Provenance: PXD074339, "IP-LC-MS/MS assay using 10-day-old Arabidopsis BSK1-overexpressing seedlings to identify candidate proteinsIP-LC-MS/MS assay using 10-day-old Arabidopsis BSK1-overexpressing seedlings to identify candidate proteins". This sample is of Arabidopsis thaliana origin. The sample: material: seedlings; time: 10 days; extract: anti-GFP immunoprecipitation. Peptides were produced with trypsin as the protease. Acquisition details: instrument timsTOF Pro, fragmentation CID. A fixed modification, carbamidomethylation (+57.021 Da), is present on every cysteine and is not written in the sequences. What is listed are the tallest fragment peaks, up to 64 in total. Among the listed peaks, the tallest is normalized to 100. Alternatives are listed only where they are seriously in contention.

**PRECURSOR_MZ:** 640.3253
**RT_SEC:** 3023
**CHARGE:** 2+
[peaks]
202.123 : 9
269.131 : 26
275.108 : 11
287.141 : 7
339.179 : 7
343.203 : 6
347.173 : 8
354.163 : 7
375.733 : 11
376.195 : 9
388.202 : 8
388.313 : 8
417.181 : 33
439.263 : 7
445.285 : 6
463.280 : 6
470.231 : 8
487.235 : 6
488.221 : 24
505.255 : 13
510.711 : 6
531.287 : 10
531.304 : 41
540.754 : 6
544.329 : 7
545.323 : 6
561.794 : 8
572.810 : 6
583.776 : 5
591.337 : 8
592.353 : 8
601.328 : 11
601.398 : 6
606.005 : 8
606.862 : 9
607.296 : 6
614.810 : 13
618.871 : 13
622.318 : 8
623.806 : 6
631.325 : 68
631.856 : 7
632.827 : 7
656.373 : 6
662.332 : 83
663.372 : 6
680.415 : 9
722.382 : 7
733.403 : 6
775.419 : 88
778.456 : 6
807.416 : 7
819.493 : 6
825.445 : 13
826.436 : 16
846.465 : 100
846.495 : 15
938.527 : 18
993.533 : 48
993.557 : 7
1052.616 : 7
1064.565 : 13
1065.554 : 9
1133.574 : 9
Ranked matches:
1. QSAFALMGDLAR	secure, 99%
Chemical formula: C55H90N16O17S | Precursor mass error: -2.3 ppm | Intensity explained: 53% | Bond coverage: 6 of 11 | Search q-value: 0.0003 | Observed mass: 1278.636 Da | Order taken from the database: Q1-S2, G8-R12
What each peak is: y5 at 531.287, y6 at 662.332, y7 at 775.419, y8 at 846.465, y9 at 993.533, y10 at 1064.565, b3 at 287.141, y11-H2O at 1133.574, b3-H2O at 269.131, b4-NH3 at 417.181, b5-H2O at 487.235, b5-NH3 at 488.221, p-H2O++ at 631.325